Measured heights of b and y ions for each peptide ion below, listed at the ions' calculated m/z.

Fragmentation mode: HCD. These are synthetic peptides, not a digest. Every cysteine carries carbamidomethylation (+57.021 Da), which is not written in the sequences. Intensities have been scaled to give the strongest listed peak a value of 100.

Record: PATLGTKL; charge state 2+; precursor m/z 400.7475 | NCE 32
132.102;23 (y1),
169.097;100 (b2),
260.197;65 (y2),
270.145;56 (b3),
335.200;6 (b7^2),
361.245;14 (y3),
383.229;12 (b4),
418.266;59 (y4),
440.250;6 (b5),
531.350;26 (y5),
541.298;6 (b6),
632.398;70 (y6),
669.393;7 (b7),
703.435;76 (y7)

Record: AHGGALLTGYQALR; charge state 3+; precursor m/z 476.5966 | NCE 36
175.119;42 (y1),
209.103;41 (b2),
266.125;7 (b3),
288.203;13 (y2),
323.146;21 (b4),
325.685;4 (y5^2),
359.240;44 (y3),
361.203;1 (b8^2),
394.183;53 (b5),
461.261;1 (y8^2),
487.299;63 (y4),
507.267;100 (b6),
620.352;21 (b7),
650.362;37 (y5),
707.383;82 (y6),
721.399;1 (b8),
778.421;5 (b9),
808.431;51 (y7),
921.515;2 (y8)

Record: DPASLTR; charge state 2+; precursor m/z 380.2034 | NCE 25
175.119;8 (y1),
213.087;32 (b2),
276.167;18 (y2),
284.124;19 (b3),
322.690;74 (y6^2),
371.156;3 (b4),
389.251;22 (y3),
476.283;88 (y4),
547.320;100 (y5),
644.373;5 (y6)

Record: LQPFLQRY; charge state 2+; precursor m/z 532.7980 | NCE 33
182.081;3 (y1),
242.150;18 (b2),
338.182;2 (y2),
412.227;22 (y6^2),
466.241;5 (y3),
486.271;1 (b4),
579.325;15 (y4),
726.393;14 (y5),
823.446;100 (y6)

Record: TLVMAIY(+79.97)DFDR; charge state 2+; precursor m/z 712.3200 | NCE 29
175.119;15 (y1),
215.139;98 (b2),
314.207;52 (b3),
437.214;7 (y3),
490.200;10 (y7^2),
605.254;14 (y9^2),
795.271;33 (y5),
908.355;53 (y6),
979.392;100 (y7),
1110.433;93 (y8),
1209.501;72 (y9)

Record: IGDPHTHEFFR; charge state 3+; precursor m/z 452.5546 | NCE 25
171.113;6 (b2),
175.119;2 (y1),
286.140;7 (b3),
368.182;1 (y5^2),
418.706;3 (y6^2),
444.204;2 (b8^2),
469.256;3 (y3),
487.236;10 (y7^2),
535.762;100 (y8^2),
593.275;7 (y9^2),
598.298;4 (y4),
621.786;82 (y10^2),
735.357;6 (y5),
836.405;9 (y6),
973.464;2 (y7)